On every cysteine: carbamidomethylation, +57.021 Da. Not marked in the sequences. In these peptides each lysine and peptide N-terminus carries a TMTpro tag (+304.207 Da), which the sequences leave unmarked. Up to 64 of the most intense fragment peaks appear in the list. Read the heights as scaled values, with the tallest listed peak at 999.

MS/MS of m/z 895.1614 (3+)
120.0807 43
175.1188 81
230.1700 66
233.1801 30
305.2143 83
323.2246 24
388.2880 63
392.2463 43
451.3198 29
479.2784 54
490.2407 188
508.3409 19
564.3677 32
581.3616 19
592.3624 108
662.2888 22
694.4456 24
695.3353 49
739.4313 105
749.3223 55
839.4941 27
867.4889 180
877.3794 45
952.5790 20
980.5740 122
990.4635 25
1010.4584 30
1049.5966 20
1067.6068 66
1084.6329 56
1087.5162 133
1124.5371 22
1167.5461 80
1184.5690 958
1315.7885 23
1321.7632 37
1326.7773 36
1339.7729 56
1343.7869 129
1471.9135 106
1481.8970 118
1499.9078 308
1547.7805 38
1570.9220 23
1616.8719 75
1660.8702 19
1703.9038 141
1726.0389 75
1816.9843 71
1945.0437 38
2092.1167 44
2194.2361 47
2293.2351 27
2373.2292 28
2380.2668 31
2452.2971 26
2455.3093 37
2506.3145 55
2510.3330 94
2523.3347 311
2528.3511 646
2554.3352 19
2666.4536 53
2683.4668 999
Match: SSIFQISKPPLQSGDWER
Conf.: 99%
Modifications: only the fixed ones
Chemical formula: C109[13C]14H193N27[15N]4O35
Calculated monoisotopic mass: 2682.4626 Da
Intensity explained: 67%
Species: Rattus norvegicus
Residues whose order the peaks leave open: G14-D15, W16-E17
Explained peaks: parent (2683.4668), y10 (1184.5690), b8 (1499.9078), y3 (490.2407), b5 (867.4889), y12 (1703.9038), y9 (1087.5162), b6 (980.5740), b8-H2O (1481.8970), b3 (592.3624), a8 (1471.9135), b4 (739.4313), cleaved tag (305.2143), y1 (175.1188), y10-NH3 (1167.5461), y11 (1616.8719), y13 (1816.9843), b7 (1067.6068), y6 (749.3223), b2 (479.2784), b15 (2194.2361), y7 (877.3794), y15 (2092.1167), b1 (392.2463), immonium F (120.0807), y14 (1945.0437), a3 (564.3677), a5 (839.4941), y8 (990.4635), y5 (662.2888), a6 (952.5790), b7-H2O (1049.5966)

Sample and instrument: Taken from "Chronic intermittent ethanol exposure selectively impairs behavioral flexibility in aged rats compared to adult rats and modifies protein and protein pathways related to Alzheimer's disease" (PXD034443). Sample organism: Rattus norvegicus. Experimental condition: material: hippocampus; time: young adult (8 weeks old at start); tmt mix: ethanol gavage and water gavage rats; fraction: 16. Digested with trypsin. Instrument = Q Exactive HF.